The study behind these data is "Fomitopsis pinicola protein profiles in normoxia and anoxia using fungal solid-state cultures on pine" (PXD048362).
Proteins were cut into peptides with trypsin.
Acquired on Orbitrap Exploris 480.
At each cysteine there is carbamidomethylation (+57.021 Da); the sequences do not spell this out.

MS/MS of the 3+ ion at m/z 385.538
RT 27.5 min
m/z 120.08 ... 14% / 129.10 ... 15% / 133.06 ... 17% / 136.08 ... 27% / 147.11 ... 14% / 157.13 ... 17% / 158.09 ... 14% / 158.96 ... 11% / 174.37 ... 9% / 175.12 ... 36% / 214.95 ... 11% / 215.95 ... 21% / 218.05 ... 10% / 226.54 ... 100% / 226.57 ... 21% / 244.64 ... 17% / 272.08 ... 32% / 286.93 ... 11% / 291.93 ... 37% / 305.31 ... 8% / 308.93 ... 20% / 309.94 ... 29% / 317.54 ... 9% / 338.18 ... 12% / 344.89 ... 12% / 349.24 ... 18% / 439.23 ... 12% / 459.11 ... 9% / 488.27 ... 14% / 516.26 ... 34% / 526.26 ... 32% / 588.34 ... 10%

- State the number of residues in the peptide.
  Peptide length = 9 residues.

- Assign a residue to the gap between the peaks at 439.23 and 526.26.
  The gap amounts to 87.03; the matching residue is serine (S) at residue mass 87.03.

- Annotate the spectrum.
  y(1) +R 175.12, y(2) +Y 338.18, y(3) +T 439.23, y(4) +S 526.26, b(4) 516.26, y(1)-NH3 158.09, imm. Y 136.08

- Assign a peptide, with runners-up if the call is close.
  IRDMISTYR
Confidence: 99%

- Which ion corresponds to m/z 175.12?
  The ion y(1) accounts for m/z 175.12: the last residue (R), charge 1+.